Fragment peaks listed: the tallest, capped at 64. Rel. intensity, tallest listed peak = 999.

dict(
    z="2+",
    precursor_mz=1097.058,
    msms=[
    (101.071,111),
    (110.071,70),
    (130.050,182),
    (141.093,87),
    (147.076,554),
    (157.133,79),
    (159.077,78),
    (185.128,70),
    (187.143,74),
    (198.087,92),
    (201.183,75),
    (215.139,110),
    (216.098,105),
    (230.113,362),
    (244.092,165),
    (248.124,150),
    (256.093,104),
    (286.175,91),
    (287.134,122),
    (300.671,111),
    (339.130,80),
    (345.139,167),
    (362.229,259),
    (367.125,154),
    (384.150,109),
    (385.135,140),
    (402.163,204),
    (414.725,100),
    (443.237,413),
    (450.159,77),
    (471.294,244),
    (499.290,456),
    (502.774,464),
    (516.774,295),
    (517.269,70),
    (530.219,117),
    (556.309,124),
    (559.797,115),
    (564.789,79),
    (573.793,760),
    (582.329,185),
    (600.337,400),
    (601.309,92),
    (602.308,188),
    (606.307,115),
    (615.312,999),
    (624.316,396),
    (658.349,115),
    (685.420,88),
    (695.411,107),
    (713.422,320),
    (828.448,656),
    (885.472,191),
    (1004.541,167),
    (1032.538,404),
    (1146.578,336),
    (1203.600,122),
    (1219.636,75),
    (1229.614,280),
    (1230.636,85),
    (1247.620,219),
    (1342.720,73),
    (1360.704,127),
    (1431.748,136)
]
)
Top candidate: [+304.2054]-GHTIDGFNTIALTQDGTQ
Match probability: 99%
Chemical formula: C87[13C]7H149N26[15N]O33
Calculated monoisotopic mass: 2192.1016 Da
Backbone bonds with an ion: 13 of 17
Source protein: carbonic anhydrase (PHATRDRAFT_44526, B7FUE7)
Location: 276-293
Precursor neutral mass: 2192.101 Da
Termini: one end was not made by the enzyme
Order not fixed by the main ion series: L12-G16
Ions assigned: 147.076 = y1, 248.124 = y2, 362.229 = b1, 499.290 = b2, 600.337 = b3, 713.422 = b4, 828.448 = b5, 885.472 = b6, 1032.538 = b7, 1146.578 = b8, 1247.620 = b9, 624.316 = b9^2, 1360.704 = b10, 1431.748 = b11, 130.050 = y1-NH3, 230.113 = y2-H2O, 287.134 = y3-H2O, 402.163 = y4-H2O, 530.219 = y5-H2O, 582.329 = b3-H2O, 695.411 = b4-H2O, 1229.614 = b9-H2O, 615.312 = b9-H2O^2, 471.294 = a2, 1004.541 = a7, 1219.636 = a9, 157.133 = IA-CO internal, 159.077 = GT internal, 185.128 = IA internal, 187.143 = TI-CO internal, 198.087 = NT-H2O internal, 215.139 = TI internal, 216.098 = NT internal, 244.092 = QD internal, 286.175 = TIA internal, 345.139 = TQD internal, 101.071 = immonium Q, 110.071 = immonium H

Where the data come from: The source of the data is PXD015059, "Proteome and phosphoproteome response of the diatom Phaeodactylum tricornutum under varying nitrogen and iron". The biological source of the sample is Phaeodactylum tricornutum. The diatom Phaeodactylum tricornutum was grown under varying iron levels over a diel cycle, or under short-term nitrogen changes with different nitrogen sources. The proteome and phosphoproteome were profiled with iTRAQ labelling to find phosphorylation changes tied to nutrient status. Sample conditions: material: cells. The proteins were cleaved with trypsin. The spectra were recorded on LTQ Orbitrap Velos.